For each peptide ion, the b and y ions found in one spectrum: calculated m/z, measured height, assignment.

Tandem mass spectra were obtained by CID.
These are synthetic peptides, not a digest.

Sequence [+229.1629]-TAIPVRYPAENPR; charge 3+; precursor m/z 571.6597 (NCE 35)
add_peak(175.119, 60)(y1+) add_peak(272.172, 120)(y2+) add_peak(293.651, 10)(y5++) add_peak(331.218, 60)(b1+)
add_peak(342.177, 80)(y6++) add_peak(386.215, 360)(y3+) add_peak(402.255, 140)(b2+) add_peak(423.709, 40)(y7++)
add_peak(434.284, 780)(b6++) add_peak(501.759, 140)(y8++) add_peak(515.257, 770)(y4+) add_peak(564.342, 20)(b8++)
add_peak(586.294, 110)(y5+) add_peak(599.861, 270)(b9++) add_peak(612.392, 10)(b4+) add_peak(656.362, 50)(y11++)
add_peak(664.382, 1000)(b10++) add_peak(683.347, 630)(y6+) add_peak(691.881, 240)(y12++) add_peak(711.460, 90)(b5+)
add_peak(721.404, 680)(b11++) add_peak(769.930, 180)(b12++) add_peak(846.410, 350)(y7+) add_peak(867.561, 20)(b6+)

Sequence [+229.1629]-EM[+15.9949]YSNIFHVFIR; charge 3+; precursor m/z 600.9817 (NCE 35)
add_peak(336.203, 350)(y5++) add_peak(409.737, 250)(y6++) add_peak(435.271, 450)(y3+) add_peak(466.279, 100)(y7++)
add_peak(506.248, 150)(b2+) add_peak(523.301, 100)(y8++) add_peak(534.340, 650)(y4+) add_peak(566.817, 50)(y9++)
add_peak(634.303, 450)(b8++) add_peak(669.312, 250)(b3+) add_peak(671.399, 1000)(y5+) add_peak(683.837, 300)(b9++)
add_peak(756.344, 50)(b4+) add_peak(757.371, 200)(b10++) add_peak(813.913, 100)(b11++) add_peak(818.467, 700)(y6+)
add_peak(870.386, 500)(b5+) add_peak(931.551, 50)(y7+) add_peak(983.471, 300)(b6+) add_peak(1045.594, 100)(y8+)
add_peak(1130.539, 200)(b7+)

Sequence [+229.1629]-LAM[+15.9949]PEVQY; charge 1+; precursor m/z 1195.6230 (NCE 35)
add_peak(343.254, 40)(b1+) add_peak(409.208, 10)(y3+) add_peak(414.291, 210)(b2+) add_peak(561.327, 490)(b3+)
add_peak(635.304, 180)(y5+) add_peak(658.380, 10)(b4+) add_peak(782.339, 40)(y6+) add_peak(787.422, 360)(b5+)
add_peak(853.376, 50)(y7+) add_peak(886.491, 700)(b6+) add_peak(1014.549, 1000)(b7+)

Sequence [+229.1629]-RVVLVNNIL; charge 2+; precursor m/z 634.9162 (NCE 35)
add_peak(349.250, 20)(b4++) add_peak(386.271, 20)(b1+) add_peak(398.784, 40)(b5++) add_peak(455.805, 100)(b6++)
add_peak(485.340, 10)(b2+) add_peak(512.827, 1000)(b7++) add_peak(569.369, 670)(b8++) add_peak(584.408, 50)(b3+)
add_peak(697.492, 50)(b4+) add_peak(796.561, 110)(b5+) add_peak(910.604, 70)(b6+) add_peak(1024.646, 180)(b7+)

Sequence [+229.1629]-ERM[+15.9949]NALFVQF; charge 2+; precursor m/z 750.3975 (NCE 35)
add_peak(294.145, 80)(y2+) add_peak(359.213, 45)(b1+) add_peak(393.213, 45)(y3+) add_peak(424.218, 23)(b5++)
add_peak(480.760, 114)(b6++) add_peak(515.314, 34)(b2+) add_peak(540.282, 68)(y4+) add_peak(554.295, 420)(b7++)
add_peak(603.829, 352)(b8++) add_peak(653.366, 23)(y5+) add_peak(662.349, 11)(b3+) add_peak(667.858, 1000)(b9++)
add_peak(776.392, 23)(b4+) add_peak(847.429, 45)(b5+) add_peak(960.513, 148)(b6+) add_peak(1107.582, 170)(b7+)
add_peak(1141.582, 45)(y9+) add_peak(1206.650, 273)(b8+)

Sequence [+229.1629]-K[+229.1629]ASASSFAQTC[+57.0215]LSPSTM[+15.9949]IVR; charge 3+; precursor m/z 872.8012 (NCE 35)
add_peak(373.252, 22)(b3++) add_peak(408.771, 43)(b4++) add_peak(410.223, 22)(y7++) add_peak(452.287, 65)(b5++)
add_peak(453.739, 22)(y8++) add_peak(495.803, 109)(b6++) add_peak(569.337, 304)(b7++) add_peak(587.428, 43)(b1+)
add_peak(590.297, 43)(y10++) add_peak(604.856, 565)(b8++) add_peak(635.354, 22)(y5+) add_peak(640.820, 22)(y11++)
add_peak(658.465, 87)(b2+) add_peak(668.885, 674)(b9++) add_peak(704.850, 43)(y12++) add_peak(719.409, 630)(b10++)
add_peak(722.387, 65)(y6+) add_peak(740.368, 22)(y13++) add_peak(745.497, 130)(b3+) add_peak(799.424, 587)(b11++)
add_peak(816.534, 87)(b4+) add_peak(819.439, 913)(y7+) add_peak(855.966, 435)(b12++) add_peak(857.419, 43)(y15++)
add_peak(899.482, 1000)(b13++) add_peak(900.935, 348)(y16++) add_peak(903.566, 43)(b5+) add_peak(906.471, 587)(y8+)
add_peak(948.008, 22)(b14++) add_peak(990.598, 65)(b6+) add_peak(991.524, 65)(b15++) add_peak(1019.555, 283)(y9+)
add_peak(1042.048, 22)(b16++) add_peak(1115.566, 130)(b17++) add_peak(1137.667, 152)(b7+) add_peak(1172.108, 22)(b18++)
add_peak(1179.586, 239)(y10+) add_peak(1208.704, 174)(b8+) add_peak(1221.642, 130)(b19++) add_peak(1280.634, 196)(y11+)
add_peak(1336.763, 87)(b9+) add_peak(1408.692, 65)(y12+) add_peak(1437.810, 43)(b10+) add_peak(1479.729, 22)(y13+)

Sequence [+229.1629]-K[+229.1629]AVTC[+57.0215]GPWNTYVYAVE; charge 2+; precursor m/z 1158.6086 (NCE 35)
add_peak(587.428, 30)(b1+) add_peak(658.465, 20)(b2+) add_peak(679.886, 40)(b8++) add_peak(736.908, 100)(b9++)
add_peak(757.534, 60)(b3+) add_peak(787.432, 180)(b10++) add_peak(858.581, 40)(b4+) add_peak(868.963, 310)(b11++)
add_peak(918.498, 580)(b12++) add_peak(958.452, 10)(y8+) add_peak(1000.029, 750)(b13++) add_peak(1018.612, 30)(b5+)
add_peak(1035.548, 1000)(b14++) add_peak(1075.633, 50)(b6+) add_peak(1085.082, 500)(b15++) add_peak(1358.766, 50)(b8+)
add_peak(1472.808, 40)(b9+) add_peak(1573.856, 30)(b10+) add_peak(1736.919, 30)(b11+) add_peak(1835.988, 30)(b12+)